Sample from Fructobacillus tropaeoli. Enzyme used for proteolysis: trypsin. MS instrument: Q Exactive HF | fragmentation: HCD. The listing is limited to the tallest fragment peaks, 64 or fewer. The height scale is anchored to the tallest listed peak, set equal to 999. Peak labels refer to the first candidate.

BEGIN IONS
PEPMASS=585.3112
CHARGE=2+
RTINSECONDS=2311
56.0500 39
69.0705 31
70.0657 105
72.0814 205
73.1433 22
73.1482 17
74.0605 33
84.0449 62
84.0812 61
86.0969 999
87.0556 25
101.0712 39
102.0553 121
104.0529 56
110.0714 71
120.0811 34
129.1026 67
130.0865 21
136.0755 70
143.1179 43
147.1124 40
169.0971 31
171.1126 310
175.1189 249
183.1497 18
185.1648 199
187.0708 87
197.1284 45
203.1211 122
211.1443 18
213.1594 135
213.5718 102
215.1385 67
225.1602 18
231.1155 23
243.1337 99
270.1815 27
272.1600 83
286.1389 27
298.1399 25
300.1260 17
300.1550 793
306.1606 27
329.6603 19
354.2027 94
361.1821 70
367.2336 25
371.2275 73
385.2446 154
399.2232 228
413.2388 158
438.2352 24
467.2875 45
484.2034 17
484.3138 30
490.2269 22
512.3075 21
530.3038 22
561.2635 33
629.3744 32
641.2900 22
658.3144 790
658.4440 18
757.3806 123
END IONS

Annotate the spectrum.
[(175.1189, "y1 +R"), (361.1821, "y3 +AD"), (490.2269, "y4 +E"), (561.2635, "y5 +A"), (658.3144, "y6 +P"), (329.6603, "y6 2+"), (757.3806, "y7 +V"), (171.1126, "b2 +IG"), (300.1550, "b3 +E"), (413.2388, "b4 +I"), (512.3075, "b5 +V"), (641.2900, "y6-NH3"), (143.1179, "a2"), (272.1600, "a3"), (385.2446, "a4"), (484.3138, "a5"), (169.0971, "int. PA"), (185.1648, "int. IV-CO"), (187.0708, "int. GE"), (197.1284, "int. VP"), (213.1594, "int. IV"), (215.1385, "int. EI-CO"), (243.1337, "int. EI"), (298.1399, "int. PAE"), (399.2232, "int. GEIV"), (484.2034, "int. PAEAD"), (70.0657, "imm(P)"), (72.0814, "imm(V)"), (84.0449, "imm(E-H2O)"), (86.0969, "imm(L/I)"), (102.0553, "imm(E)")]

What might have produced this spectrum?
IGEIVPAEADR - 0.99